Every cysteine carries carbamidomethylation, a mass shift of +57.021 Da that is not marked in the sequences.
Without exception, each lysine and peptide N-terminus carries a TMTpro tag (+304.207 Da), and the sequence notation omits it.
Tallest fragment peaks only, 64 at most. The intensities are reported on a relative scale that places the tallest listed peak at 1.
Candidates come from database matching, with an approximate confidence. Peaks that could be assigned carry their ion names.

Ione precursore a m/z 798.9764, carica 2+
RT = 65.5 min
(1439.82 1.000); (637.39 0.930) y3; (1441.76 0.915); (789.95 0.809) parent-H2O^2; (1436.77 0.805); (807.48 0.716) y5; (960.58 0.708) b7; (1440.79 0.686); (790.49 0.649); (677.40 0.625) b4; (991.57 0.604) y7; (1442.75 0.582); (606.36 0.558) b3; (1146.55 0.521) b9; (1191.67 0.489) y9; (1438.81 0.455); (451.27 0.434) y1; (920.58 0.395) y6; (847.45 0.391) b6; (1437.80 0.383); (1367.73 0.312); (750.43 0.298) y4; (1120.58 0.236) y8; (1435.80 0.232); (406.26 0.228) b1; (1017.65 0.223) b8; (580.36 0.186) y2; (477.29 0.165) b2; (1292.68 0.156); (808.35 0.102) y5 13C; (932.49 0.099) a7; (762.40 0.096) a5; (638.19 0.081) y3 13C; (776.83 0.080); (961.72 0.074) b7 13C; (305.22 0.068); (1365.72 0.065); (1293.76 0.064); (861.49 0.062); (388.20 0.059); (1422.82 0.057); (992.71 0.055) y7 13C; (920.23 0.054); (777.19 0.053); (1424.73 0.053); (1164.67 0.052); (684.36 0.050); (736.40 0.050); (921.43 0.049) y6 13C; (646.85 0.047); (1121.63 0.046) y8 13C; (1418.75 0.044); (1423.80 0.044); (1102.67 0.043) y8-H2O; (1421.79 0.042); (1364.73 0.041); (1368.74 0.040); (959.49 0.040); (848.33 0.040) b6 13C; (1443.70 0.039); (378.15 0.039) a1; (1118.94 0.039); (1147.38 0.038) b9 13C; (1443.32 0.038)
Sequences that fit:
  TAEALGLGEK [0.99]
Formula: C58[13C]14H123N13[15N]4O22
Monoisotopic mass: 1595.9380 Da
Matched intensity: 56%
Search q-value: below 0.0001
Measured neutral mass: 1595.938 Da
Order not fixed by the main ion series: none

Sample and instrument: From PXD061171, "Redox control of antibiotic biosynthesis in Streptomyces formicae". The sample analysed here came from Streptomyces formicae. Digested with trypsin. The instrument was Orbitrap Eclipse, and the fragmentation method was CID. Expect fragment mass errors of up to 0.5 m/z.